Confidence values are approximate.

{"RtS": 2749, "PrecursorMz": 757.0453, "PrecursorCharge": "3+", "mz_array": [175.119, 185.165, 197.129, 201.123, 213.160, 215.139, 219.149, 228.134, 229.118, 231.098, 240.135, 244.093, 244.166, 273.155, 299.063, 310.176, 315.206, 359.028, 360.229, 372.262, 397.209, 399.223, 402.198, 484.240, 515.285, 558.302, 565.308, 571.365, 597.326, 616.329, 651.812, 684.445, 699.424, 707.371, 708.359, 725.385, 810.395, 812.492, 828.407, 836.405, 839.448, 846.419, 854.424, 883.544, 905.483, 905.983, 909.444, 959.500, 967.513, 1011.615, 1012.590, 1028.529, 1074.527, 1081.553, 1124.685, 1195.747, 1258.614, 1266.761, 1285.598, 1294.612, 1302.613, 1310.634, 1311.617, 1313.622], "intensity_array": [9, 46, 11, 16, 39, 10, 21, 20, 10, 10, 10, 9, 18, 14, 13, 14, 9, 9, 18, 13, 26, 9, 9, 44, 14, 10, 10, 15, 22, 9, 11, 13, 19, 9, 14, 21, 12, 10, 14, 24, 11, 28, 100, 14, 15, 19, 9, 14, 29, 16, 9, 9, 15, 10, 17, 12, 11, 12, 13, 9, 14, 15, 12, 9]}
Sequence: SK[+57.0215]ELTTEIDNNIEQISSYK
Confidence: low
Could also be: [+57.0215]-SKELTTEIDNNIEQISSYK (very low)
Too few site-determining ions to place the modification firmly.
Observed mass: 2268.114 Da
Fragment ions (first sequence): 854.42 is y7, 484.24 is y4, 967.51 is y8, 846.42 is b7, 397.21 is y3, 836.41 is y7-H2O, 597.33 is y5, 725.39 is y6, 228.13 is internal-NI, 201.12 is internal-IS, 1310.63 is y11, 1074.53 is b9, 1302.61 is b11, 708.36 is b12++, 959.50 is b8, 310.18 is y2, 273.16 is b2, 515.29 is b4, 828.41 is b7-H2O, 1285.60 is b11-NH3, 651.81 is b11++, 197.13 is internal-LT-H2O, 229.12 is internal-ID, 215.14 is internal-LT, 231.10 is internal-TE, 1081.55 is y9, 402.20 is b3, 707.37 is y6-H2O, 616.33 is b5

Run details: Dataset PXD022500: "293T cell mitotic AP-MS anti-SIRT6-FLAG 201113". Source organism: Homo sapiens. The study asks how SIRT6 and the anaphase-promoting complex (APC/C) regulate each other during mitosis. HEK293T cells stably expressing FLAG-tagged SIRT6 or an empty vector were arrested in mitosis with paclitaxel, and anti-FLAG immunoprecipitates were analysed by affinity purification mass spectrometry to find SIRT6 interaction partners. Paclitaxel-arrested 293T cells lysed, anti-FLAG immunoprecipitation, SDS-PAGE, in-gel tryptic digestion; nano-LC C18 120 min gradient, Q Exactive HF-X DDA, ion trap CID MS/MS; Sequest HT/Proteome Discoverer and SAINT scoring. Proteins were digested with trypsin. Which fragmentation method? HCD.